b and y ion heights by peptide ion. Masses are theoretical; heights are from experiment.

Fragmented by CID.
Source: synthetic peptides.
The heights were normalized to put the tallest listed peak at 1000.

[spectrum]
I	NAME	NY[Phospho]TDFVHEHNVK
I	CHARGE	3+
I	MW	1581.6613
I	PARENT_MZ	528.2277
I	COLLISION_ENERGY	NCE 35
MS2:
> 246.181 10 "y2+"
> 358.080 190 "b2+"
> 360.224 20 "y3+"
> 382.196 100 "y6++"
> 431.730 50 "y7++"
> 459.128 20 "b3+"
> 479.179 60 "b7++"
> 497.283 70 "y4+"
> 505.264 460 "y8++"
> 543.700 20 "b8++"
> 562.778 170 "y9++"
> 574.154 70 "b4+"
> 612.229 10 "b9++"
> 613.302 1000 "y10++"
> 626.326 60 "y5+"
> 669.251 50 "b10++"
> 718.785 110 "b11++"
> 721.223 30 "b5+"
> 734.816 500 "y11++"
> 763.385 50 "y6+"
> 820.291 20 "b6+"

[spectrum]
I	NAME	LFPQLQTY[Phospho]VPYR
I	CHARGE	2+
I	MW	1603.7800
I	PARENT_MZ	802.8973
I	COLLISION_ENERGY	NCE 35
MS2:
> 435.235 60 "y3+"
> 534.303 30 "y4+"
> 599.355 20 "b5+"
> 672.821 1000 "y10++"
> 727.414 20 "b6+"
> 746.355 20 "y11++"
> 777.333 30 "y5+"
> 878.381 50 "y6+"
> 1006.439 10 "y7+"
> 1071.491 20 "b8+"
> 1119.523 40 "y8+"
> 1170.559 50 "b9+"
> 1344.635 20 "y10+"

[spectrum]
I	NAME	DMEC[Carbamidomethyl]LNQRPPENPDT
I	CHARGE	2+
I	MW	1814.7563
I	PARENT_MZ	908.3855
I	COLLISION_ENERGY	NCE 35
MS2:
> 332.145 100 "y3+"
> 446.188 40 "y4+"
> 536.148 20 "b4+"
> 649.232 40 "b5+"
> 672.284 30 "y6+"
> 720.830 50 "y12++"
> 742.816 110 "b12++"
> 763.275 30 "b6+"
> 769.336 890 "y7+"
> 785.352 40 "y13++"
> 791.343 30 "b13++"
> 848.856 130 "b14++"
> 850.872 20 "y14++"
> 891.333 130 "b7+"
> 925.437 160 "y8+"
> 1047.435 1000 "b8+"
> 1053.496 40 "y9+"
> 1144.487 20 "b9+"
> 1167.539 100 "y10+"
> 1280.623 20 "y11+"
> 1370.583 120 "b11+"
> 1440.654 10 "y12+"
> 1484.626 390 "b12+"

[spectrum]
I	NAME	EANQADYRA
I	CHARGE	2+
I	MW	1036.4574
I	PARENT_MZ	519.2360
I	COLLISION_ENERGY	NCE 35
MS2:
> 201.087 32 "b2+"
> 246.156 305 "y2+"
> 298.145 32 "y5++"
> 315.130 42 "b3+"
> 362.175 74 "y6++"
> 409.219 1000 "y3+"
> 419.196 358 "y7++"
> 443.188 168 "b4+"
> 454.715 32 "y8++"
> 474.712 421 "b8++"
> 514.226 11 "b5+"
> 524.246 274 "y4+"
> 595.283 989 "y5+"
> 629.253 147 "b6+"
> 723.342 179 "y6+"
> 792.316 42 "b7+"
> 837.385 137 "y7+"

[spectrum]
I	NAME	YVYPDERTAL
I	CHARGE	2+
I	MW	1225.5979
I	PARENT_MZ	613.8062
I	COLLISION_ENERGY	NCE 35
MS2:
> 263.139 300 "b2+"
> 401.209 50 "y7++"
> 426.202 260 "b3+"
> 460.288 20 "y4+"
> 482.740 1000 "y8++"
> 512.740 20 "b8++"
> 548.259 210 "b9++"
> 589.330 60 "y5+"
> 638.282 20 "b5+"
> 704.357 30 "y6+"
> 801.410 870 "y7+"
> 964.473 510 "y8+"
> 1024.473 10 "b8+"
> 1095.510 20 "b9+"

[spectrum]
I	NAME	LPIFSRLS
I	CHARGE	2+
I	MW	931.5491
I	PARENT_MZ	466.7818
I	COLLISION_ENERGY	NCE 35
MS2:
> 211.144 220 "b2+"
> 219.134 20 "y2+"
> 357.719 70 "b6++"
> 410.240 70 "y7++"
> 609.336 10 "y5+"
> 714.430 40 "b6+"
> 722.420 1000 "y6+"

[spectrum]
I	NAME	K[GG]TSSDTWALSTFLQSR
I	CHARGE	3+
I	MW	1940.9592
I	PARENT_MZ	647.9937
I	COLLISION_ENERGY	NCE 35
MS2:
> 259.632 10 "b4++"
> 262.151 270 "y2+"
> 325.685 20 "y5++"
> 344.193 30 "b2+"
> 367.669 50 "b6++"
> 376.208 20 "y6++"
> 390.210 580 "y3+"
> 419.725 40 "y7++"
> 431.225 30 "b3+"
> 460.709 100 "b7++"
> 476.267 120 "y8++"
> 496.228 440 "b8++"
> 503.294 1000 "y4+"
> 511.785 50 "y9++"
> 518.257 10 "b4+"
> 552.770 640 "b9++"
> 596.286 350 "b10++"
> 604.825 50 "y10++"
> 633.284 140 "b5+"
> 655.349 30 "y11++"
> 712.862 20 "y12++"
> 720.344 270 "b12++"
> 734.332 110 "b6+"
> 751.410 410 "y6+"
> 776.886 310 "b13++"
> 838.442 580 "y7+"
> 840.915 340 "b14++"
> 850.418 20 "y15++"
> 884.431 190 "b15++"
> 920.411 120 "b7+"
> 951.526 130 "y8+"
> 991.448 220 "b8+"
> 1022.563 30 "y9+"
> 1104.532 80 "b9+"
> 1191.564 20 "b10+"

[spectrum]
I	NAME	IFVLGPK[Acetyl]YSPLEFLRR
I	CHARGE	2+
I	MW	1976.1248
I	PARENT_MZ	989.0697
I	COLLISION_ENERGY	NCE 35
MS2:
> 331.220 20 "y2+"
> 360.228 100 "b3+"
> 444.304 20 "y3+"
> 473.312 50 "b4+"
> 480.781 40 "b8++"
> 524.297 60 "b9++"
> 530.334 70 "b5+"
> 590.827 50 "y9++"
> 591.373 580 "y4+"
> 627.386 50 "b6+"
> 629.366 10 "b11++"
> 675.880 40 "y10++"
> 693.887 50 "b12++"
> 720.415 100 "y5+"
> 724.406 460 "y11++"
> 752.917 960 "y12++"
> 767.421 50 "b13++"
> 797.492 200 "b7+"
> 809.459 580 "y13++"
> 823.963 120 "b14++"
> 833.499 90 "y6+"
> 858.993 580 "y14++"
> 930.552 330 "y7+"
> 932.528 440 "y15++"
> 960.555 1000 "b8+"
> 1017.584 330 "y8+"
> 1047.587 150 "b9+"
> 1144.640 30 "b10+"
> 1180.647 200 "y9+"
> 1257.724 30 "b11+"
> 1350.753 60 "y10+"
> 1386.767 210 "b12+"
> 1447.806 160 "y11+"
> 1504.827 330 "y12+"
> 1533.835 30 "b13+"
> 1617.911 110 "y13+"
> 1646.919 30 "b14+"
> 1716.979 30 "y14+"
> 1803.020 600 "b15+"

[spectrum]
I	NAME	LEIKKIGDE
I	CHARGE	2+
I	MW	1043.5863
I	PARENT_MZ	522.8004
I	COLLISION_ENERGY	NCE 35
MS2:
> 242.660 60 "b4++"
> 243.134 440 "b2+"
> 263.087 40 "y2+"
> 320.109 30 "y3+"
> 345.195 30 "y6++"
> 356.218 40 "b3+"
> 401.737 1000 "y7++"
> 433.193 90 "y4+"
> 449.274 300 "b8++"
> 466.258 150 "y8++"
> 484.313 20 "b4+"
> 561.288 340 "y5+"
> 612.408 40 "b5+"
> 689.383 460 "y6+"
> 725.492 80 "b6+"
> 782.513 30 "b7+"
> 802.467 710 "y7+"
> 897.540 20 "b8+"
> 931.509 30 "y8+"